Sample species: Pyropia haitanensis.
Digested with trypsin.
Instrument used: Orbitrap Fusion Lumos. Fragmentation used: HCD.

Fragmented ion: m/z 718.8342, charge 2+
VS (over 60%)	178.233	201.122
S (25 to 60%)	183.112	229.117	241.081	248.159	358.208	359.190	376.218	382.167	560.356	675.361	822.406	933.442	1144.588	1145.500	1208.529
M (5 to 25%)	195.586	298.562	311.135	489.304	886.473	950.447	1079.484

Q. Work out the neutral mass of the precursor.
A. 1435.654 Da, calculated as (m/z − 1.00728) × 2.

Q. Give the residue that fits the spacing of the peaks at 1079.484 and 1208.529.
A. The difference is 129.045, which corresponds to glutamate (E), residue mass 129.043.

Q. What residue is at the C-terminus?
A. Lysine (K)

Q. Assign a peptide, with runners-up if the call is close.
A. EVEEQM(ox)DAIQTK
Reliability: 99%

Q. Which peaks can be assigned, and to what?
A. 201.122 = a2, 229.117 = b2, 248.159 = y2, 358.208 = y3-H2O, 359.190 = y3-NH3, 376.218 = y3, 489.304 = y4, 675.361 = y6, 822.406 = y7, 933.442 = y8-NH3, 950.447 = y8, 1079.484 = y9, 1208.529 = y10

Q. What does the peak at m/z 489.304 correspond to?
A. It is y4 at m/z 489.304: the last 4 residues (IQTK), charge 1+.